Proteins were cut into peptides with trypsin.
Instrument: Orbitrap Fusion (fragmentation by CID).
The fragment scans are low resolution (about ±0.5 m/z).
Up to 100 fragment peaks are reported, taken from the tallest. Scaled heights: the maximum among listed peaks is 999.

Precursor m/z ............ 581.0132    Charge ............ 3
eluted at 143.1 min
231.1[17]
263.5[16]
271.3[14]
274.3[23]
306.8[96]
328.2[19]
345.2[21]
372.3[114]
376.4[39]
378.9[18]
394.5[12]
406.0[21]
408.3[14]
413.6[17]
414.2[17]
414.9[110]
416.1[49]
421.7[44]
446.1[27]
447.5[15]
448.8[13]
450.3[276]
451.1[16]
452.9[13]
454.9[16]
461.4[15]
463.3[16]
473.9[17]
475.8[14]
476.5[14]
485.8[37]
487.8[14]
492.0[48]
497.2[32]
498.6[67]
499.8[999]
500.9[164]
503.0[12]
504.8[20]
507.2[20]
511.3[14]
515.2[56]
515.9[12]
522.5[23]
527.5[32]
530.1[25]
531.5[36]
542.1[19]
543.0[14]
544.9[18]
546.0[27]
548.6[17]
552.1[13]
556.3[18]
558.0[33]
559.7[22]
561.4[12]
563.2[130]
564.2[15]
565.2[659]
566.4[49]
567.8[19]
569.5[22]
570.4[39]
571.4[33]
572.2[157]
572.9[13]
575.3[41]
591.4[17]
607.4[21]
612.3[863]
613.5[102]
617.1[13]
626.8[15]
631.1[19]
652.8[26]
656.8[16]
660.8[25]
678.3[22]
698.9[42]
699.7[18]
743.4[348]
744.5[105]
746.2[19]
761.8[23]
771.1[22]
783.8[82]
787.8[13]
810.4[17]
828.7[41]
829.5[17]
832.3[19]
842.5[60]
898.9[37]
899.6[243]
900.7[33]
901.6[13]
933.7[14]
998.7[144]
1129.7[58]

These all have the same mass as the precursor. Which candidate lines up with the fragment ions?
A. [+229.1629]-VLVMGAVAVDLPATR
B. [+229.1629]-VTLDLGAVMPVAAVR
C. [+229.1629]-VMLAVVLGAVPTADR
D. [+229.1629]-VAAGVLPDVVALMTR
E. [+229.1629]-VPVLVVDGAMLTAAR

B
In terms of matched b and y ions, the counts are 5 for A, 19 for B, 9 for C, 5 for D and 4 for E.

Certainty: 0.99
Fragment assignments:
y2: 274.3
y6(2+): 306.8
y3: 345.2
y7(2+): 372.3
b6(2+): 414.9
y8(2+): 421.7
b7(2+): 450.3
y10(2+): 485.8
b8(2+): 499.8
b9(2+): 565.2
y6: 612.3
y6 M+1: 613.5
y7: 743.4
y7 M+1: 744.5
b14(2+): 783.8
y8: 842.5
b7: 899.6
b7 M+1: 900.7
b8: 998.7
b9: 1129.7